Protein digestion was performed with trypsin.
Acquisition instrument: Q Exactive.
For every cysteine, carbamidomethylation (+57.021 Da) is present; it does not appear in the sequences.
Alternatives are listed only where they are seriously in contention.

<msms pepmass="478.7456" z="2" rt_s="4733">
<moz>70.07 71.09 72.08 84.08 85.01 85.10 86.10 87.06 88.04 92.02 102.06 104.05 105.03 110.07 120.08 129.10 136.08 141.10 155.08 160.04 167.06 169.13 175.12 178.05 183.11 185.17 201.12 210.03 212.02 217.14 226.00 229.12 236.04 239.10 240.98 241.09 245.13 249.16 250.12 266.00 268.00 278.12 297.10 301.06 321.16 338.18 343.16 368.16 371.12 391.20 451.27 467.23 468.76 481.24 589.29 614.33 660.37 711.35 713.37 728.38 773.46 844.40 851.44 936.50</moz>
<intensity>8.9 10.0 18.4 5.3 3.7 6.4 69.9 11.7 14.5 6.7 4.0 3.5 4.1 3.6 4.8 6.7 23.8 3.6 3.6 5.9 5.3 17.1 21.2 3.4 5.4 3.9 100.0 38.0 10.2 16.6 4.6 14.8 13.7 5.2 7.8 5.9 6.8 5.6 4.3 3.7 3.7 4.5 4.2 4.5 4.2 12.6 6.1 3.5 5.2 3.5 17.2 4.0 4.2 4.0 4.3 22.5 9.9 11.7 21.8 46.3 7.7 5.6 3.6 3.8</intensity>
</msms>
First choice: DLNYLYR
Chance of being right: 99%
Modifications: none; Molecular formula: C44H65N11O13; Monoisotopic mass: 955.4763 Da; Intensity explained: 53%; Residues whose order the peaks leave open: D1-L2
Fragment ions:
imm. L/I	86.10
imm. N	87.06
a1	88.04
imm. Y	136.08
y1	175.12
a2	201.12
b2	229.12
int(NY-CO)	250.12
int(NY)	278.12
y2-NH3	321.16
y2	338.18
b3	343.16
int(LNY)	391.20
y3	451.27
y4	614.33
y5-NH3	711.35
y5	728.38